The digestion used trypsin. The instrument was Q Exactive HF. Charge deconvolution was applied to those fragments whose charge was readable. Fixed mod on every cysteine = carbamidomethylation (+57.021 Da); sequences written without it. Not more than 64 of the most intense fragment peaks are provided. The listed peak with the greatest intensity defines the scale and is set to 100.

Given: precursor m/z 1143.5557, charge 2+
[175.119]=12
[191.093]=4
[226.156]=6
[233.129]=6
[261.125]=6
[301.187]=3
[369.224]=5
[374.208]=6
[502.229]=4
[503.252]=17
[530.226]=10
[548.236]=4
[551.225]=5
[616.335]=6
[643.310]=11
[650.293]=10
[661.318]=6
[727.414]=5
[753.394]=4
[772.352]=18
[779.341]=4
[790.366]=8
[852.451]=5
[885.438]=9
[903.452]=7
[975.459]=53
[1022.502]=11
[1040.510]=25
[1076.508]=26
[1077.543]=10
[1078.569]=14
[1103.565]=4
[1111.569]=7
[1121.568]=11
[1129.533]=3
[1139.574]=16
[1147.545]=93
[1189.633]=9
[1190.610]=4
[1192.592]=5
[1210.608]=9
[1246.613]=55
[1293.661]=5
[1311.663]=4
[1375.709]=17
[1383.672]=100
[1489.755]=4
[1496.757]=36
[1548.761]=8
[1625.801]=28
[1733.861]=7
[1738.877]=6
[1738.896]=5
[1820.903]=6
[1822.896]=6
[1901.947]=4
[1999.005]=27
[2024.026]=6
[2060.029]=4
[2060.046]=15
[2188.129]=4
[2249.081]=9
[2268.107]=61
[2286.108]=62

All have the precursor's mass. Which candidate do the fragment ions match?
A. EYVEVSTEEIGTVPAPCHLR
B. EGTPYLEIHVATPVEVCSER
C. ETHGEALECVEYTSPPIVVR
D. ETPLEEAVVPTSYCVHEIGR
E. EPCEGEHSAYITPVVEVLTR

Candidate B.

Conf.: 99%
Labelled peaks:
175.12	y1
233.13	PY-28 internal
261.13	PY internal
374.21	PYL internal
503.25	PYLE internal
530.23	b5-18
548.24	b5
551.23	y4
616.34	PYLEI internal
643.31	b6-18
650.29	y5
661.32	b6
753.39	PYLEIH internal
772.35	b7-18
779.34	y6
790.37	b7
885.44	b8-18
903.45	b8
975.46	y8
1022.50	b9-18
1040.51	b9
1076.51	y9
1121.57	b10-18
1129.53	y10-18
1139.57	b10
1147.55	y10
1192.59	b11-18
1210.61	b11
1246.61	y11
1293.66	b12-18
1311.66	b12
1383.67	y12
1496.76	y13
1625.80	y14
1738.88	y15
1901.95	y16
1999.01	y17
2286.11	parent